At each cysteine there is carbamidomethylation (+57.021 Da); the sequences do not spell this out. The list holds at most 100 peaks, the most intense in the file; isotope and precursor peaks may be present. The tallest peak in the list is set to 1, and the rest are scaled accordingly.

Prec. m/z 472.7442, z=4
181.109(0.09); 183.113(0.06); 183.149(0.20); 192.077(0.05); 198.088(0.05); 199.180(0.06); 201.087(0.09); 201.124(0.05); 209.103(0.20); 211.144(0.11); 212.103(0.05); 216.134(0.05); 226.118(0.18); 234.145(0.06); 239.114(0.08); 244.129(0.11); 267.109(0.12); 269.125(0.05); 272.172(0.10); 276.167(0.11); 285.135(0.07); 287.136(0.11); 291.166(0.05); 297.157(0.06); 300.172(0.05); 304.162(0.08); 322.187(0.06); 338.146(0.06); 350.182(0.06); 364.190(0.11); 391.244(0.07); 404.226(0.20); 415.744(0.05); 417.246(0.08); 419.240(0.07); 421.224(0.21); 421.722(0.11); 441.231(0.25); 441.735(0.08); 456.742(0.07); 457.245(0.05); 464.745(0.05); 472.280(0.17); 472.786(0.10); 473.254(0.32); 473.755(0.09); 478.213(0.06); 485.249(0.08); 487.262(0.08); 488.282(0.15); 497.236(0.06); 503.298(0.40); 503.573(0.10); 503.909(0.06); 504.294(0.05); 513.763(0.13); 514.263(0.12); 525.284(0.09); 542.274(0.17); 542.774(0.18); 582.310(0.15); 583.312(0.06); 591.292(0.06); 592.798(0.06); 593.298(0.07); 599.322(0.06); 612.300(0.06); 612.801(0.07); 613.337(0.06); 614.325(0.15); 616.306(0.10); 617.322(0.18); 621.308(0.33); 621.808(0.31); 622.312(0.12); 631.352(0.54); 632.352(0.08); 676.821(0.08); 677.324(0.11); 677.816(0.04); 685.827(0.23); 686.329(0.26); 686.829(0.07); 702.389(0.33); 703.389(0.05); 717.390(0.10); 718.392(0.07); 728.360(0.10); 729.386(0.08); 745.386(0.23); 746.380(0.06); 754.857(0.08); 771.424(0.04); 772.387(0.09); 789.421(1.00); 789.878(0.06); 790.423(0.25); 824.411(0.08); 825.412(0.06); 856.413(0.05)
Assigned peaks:
300.172 → y6++
421.224 → y9++ +GGQ
456.742 → y10++ +A
485.249 → y11++ +G
513.763 → y12++ +G
542.274 → y13++ +G
592.798 → y14++ +T
621.308 → y15++ +G
685.827 → y16++ +E
789.878 → y18++ +AH
525.284 → y5-NH3
582.310 → y6-NH3
824.411 → y9-NH3
612.300 → y15-H2O++
612.801 → y15-NH3++
676.821 → y16-H2O++
421.722 → y9++ iso1
457.245 → y10++ iso1
514.263 → y12++ iso1
542.774 → y13++ iso1
583.312 → y6-NH3 iso1
593.298 → y14++ iso1
621.808 → y15++ iso1
622.312 → y15++ iso2
677.324 → y16-H2O++ iso1
686.329 → y16++ iso1
686.829 → y16++ iso2
825.412 → y9-NH3 iso1
Top hit: VPLAHEGTGGGAGGQGPGGRR (99%)
Calculated monoisotopic mass: 1886.9460 Da
Mass error: +0.9 ppm
Matched intensity: 28%
Bonds covered: 10 of 20
Protein: Uncharacterized protein (LMXM_10_0960, E9ANA6)
Location: 592-612
Species: Leishmania mexicana
Neutral mass: 1886.948 Da
Likely interfering peptide: GVSAQVQTR/2 at m/z 473.26, with b3 244.129, y2 276.167, y3 404.226, y5 631.352, y6 702.389, y7 789.421

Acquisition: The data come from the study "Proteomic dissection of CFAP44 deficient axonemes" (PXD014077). In terms of species, the sample is from Leishmania mexicana MHOM/GT/2001/U1103. The sample: strain: MHOM/GT/2001/U1103 Cas9 T7; material: flagellar skeletons (axonemes) of promastigotes; genotype: parental (Cas9 T7); extract: detergent- and salt-insoluble flagellar skeleton fraction. Cleavage enzyme: trypsin. Instrument: Q Exactive, HCD.